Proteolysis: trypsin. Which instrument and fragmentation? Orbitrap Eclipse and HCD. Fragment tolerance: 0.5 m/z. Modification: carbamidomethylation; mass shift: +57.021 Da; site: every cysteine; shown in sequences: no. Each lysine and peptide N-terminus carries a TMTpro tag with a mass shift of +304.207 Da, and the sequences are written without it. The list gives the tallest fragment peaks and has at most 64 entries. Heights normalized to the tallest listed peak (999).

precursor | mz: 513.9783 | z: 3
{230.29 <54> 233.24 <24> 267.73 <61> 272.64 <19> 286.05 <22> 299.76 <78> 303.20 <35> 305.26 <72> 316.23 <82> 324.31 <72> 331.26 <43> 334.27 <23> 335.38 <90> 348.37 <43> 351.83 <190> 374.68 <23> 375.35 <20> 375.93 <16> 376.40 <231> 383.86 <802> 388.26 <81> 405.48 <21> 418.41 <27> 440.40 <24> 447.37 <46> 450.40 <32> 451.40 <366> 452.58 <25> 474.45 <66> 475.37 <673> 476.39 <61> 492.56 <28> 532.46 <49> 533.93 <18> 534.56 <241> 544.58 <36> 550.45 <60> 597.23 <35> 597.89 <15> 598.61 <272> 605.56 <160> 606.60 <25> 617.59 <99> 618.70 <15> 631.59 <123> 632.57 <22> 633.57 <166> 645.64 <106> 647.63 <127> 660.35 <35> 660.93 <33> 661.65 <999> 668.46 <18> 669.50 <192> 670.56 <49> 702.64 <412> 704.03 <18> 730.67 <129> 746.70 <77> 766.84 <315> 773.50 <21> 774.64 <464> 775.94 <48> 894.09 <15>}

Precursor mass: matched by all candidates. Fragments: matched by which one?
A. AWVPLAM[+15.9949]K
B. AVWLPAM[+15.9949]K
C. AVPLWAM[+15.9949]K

B

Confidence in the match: very high, 99%
Fragment assignments: 451.40 is y(1), 598.61 is y(2), 669.50 is y(3), 335.38 is y(3)++, 766.84 is y(4), 383.86 is y(4)++, 440.40 is y(5)++, 376.40 is b(1), 475.37 is b(2), 661.65 is b(3), 774.64 is b(4), 348.37 is a(1), 447.37 is a(2), 633.57 is a(3), 452.58 is y(1) M+1, 476.39 is b(2) M+1, 670.56 is y(3) M+1